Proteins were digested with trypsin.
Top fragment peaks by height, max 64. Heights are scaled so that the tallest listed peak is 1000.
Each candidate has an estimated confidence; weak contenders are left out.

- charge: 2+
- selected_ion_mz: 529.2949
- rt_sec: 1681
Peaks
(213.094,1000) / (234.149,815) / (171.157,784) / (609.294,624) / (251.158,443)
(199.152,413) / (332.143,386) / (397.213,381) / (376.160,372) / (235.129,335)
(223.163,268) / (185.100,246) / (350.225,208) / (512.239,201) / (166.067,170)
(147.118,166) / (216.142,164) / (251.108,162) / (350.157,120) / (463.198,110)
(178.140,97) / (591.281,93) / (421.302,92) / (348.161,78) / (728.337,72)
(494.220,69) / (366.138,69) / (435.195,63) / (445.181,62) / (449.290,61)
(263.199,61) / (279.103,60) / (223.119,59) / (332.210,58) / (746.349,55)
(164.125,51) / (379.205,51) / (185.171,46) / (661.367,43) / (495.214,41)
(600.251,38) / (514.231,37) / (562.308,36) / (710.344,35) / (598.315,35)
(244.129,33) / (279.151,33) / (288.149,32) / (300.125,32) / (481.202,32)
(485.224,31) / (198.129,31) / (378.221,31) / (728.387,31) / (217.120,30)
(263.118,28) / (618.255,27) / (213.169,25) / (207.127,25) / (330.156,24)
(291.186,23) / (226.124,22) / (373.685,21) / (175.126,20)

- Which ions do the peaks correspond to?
  147.118 (y1+ +K); 234.149 (y2+ +S); 397.213 (y3+ +Y); 512.239 (y4+ +D); 609.294 (y5+ +P); 746.349 (y6+ +H); 373.685 (y6++); 199.152 (b2+ +VV); 449.290 (b4+ +LH); 661.367 (b6+ +PD); 216.142 (y2-H2O+); 217.120 (y2-NH3+); 379.205 (y3-H2O+); 494.220 (y4-H2O+); 495.214 (y4-NH3+); 591.281 (y5-H2O+); 728.337 (y6-H2O+); 171.157 (a2+); 421.302 (a4+); 350.225 (int(VLH)); 366.138 (int(DYS)); 376.160 (int(PDY))

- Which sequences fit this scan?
  VVLHPDYSK (confidence 99%)

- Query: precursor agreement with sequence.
  By calculation the m/z is 529.2875, which means an error of +14.0 ppm.

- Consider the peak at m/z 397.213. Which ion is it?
  The peak at m/z 397.213 belongs to y3+, i.e. the last 3 residues (YSK), charge 1+.

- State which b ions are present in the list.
  b2, b4 and b6.

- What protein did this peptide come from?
  Haptoglobin (HP, P19006), residues 159 to 167 (not unique: other genes encoding it, 2).